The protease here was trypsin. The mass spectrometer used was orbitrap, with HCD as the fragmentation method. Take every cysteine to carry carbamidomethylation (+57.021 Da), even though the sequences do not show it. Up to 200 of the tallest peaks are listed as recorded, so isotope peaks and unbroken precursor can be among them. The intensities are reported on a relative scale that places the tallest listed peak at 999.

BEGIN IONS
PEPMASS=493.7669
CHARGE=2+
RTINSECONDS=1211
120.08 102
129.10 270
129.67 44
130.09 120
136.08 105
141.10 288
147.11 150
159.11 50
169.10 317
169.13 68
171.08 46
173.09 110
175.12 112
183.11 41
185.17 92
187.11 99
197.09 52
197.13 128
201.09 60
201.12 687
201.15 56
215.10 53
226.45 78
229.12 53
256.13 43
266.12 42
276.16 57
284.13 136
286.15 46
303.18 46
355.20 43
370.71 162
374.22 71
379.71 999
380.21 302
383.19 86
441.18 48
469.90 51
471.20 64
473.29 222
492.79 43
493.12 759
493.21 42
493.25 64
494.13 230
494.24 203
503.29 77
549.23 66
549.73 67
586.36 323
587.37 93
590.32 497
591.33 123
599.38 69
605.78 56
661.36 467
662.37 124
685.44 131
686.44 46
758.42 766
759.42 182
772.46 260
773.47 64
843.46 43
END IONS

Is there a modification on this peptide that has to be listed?
No.

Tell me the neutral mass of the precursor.
Result 985.519 Da; calc: (m/z − 1.00728) × 2.

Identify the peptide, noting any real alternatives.
DLPASNITR
Probability correct: 99%

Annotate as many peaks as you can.
141.10 -> internal PA-CO | 169.10 -> internal PA | 175.12 -> y1 | 201.12 -> a2 | 229.12 -> b2 | 256.13 -> internal PAS | 276.16 -> y2 | 370.71 -> y7-H2O^2+ | 379.71 -> y7^2+ | 380.21 -> y7^2+ 13C | 503.29 -> y4 | 590.32 -> y5 | 591.33 -> y5 13C | 661.36 -> y6 | 662.37 -> y6 13C | 758.42 -> y7 | 759.42 -> y7 13C

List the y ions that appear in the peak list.
y1, y2, y4, y5, y6 and y7.

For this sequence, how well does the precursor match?
m/z (calc) = 493.7669; error = 0.0 ppm.